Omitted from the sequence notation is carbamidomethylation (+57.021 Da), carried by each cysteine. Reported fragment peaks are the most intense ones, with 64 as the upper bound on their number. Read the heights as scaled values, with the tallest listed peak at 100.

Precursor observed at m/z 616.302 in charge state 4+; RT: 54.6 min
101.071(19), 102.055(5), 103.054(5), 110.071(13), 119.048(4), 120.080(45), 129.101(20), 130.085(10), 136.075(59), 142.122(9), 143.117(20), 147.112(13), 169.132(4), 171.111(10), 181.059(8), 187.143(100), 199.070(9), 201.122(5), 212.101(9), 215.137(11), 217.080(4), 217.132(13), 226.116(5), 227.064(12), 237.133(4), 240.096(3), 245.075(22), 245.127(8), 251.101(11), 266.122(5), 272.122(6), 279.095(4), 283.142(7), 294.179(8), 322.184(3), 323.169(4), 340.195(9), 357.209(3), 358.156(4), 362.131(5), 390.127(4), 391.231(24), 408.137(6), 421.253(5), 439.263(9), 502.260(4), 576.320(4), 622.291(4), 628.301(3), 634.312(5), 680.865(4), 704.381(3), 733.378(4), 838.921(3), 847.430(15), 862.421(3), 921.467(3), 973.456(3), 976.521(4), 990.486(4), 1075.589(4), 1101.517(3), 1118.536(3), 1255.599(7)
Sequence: TLEDYFPNKVHQQEVNEPFK
ID confidence: confident
Could also be: nothing close
Mods: none
Molecular formula: C112H164N28O35
Backbone bonds with an ion: 11 of 19
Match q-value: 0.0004
Source protein: Small ribosomal subunit protein uS9 (rpsI, Q53875)
Residues: 73-92
Explained peaks: y1 147.112; y2 294.179; y3 391.231; y5 634.312; y6 733.378; y7 862.421; y8 990.486; y9 1118.536; y10 1255.599; y10++ 628.301; y14++ 847.430; b2 215.137; y1-H2O 129.101; y1-NH3 130.085; y4-H2O 502.260; y8-NH3 973.456; y9-NH3 1101.517; y14-NH3++ 838.921; a2 187.143; int(PN) 212.101; int(ED-CO) 217.080; int(FP-CO) 217.132; int(ED-H2O) 227.064; int(VH) 237.133; int(ED) 245.075; int(FP) 245.127; int(DY-CO) 251.101; int(HQ) 266.122; int(DY) 279.095; int(PNK) 340.195; int(LED) 358.156; int(EDY-H2O) 390.127; int(EDY) 408.137; int(PNKV) 439.263; int(PNKVH) 576.320; int(PNKVHQ) 704.381; immonium Q 101.071; immonium E 102.055; immonium H 110.071; immonium F 120.080; immonium Y 136.075

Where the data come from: This sample is of Streptomyces coelicolor A3(2) origin. Sample conditions: strain: A3(2); material: 70S ribosome fraction; genotype: wblC deletion mutant; treatment: tetracycline; dose: 0.25 µg/ml; time: 2 h. The proteins underwent trypsin digestion. Instrument and fragmentation method: Q Exactive, HCD.